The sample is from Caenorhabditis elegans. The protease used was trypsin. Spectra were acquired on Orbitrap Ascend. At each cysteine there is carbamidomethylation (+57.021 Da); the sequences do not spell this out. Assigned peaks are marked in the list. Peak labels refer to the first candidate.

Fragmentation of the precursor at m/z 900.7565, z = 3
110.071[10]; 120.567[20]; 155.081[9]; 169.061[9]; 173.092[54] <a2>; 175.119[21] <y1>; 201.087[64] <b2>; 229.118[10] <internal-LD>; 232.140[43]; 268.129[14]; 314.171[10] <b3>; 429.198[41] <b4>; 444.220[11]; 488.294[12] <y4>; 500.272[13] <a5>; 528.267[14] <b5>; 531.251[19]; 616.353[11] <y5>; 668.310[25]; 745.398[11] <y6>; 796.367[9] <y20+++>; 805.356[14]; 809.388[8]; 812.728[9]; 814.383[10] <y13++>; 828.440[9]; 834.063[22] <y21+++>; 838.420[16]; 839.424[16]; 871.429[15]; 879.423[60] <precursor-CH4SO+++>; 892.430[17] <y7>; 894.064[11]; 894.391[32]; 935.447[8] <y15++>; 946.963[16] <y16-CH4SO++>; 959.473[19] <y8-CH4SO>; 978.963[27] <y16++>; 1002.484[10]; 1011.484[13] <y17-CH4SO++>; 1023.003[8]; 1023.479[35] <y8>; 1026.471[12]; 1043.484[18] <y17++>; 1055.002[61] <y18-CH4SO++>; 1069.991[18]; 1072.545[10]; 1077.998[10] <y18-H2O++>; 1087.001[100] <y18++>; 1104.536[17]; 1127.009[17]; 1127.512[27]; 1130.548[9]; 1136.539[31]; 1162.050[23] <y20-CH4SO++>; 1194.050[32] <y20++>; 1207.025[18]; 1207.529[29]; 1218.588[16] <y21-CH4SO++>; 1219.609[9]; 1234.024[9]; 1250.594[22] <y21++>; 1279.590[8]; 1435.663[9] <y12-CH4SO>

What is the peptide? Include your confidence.
AELDVSESELKDM[+15.9949]TIMM[+15.9949]EQGQKR [fairly confident, 95%]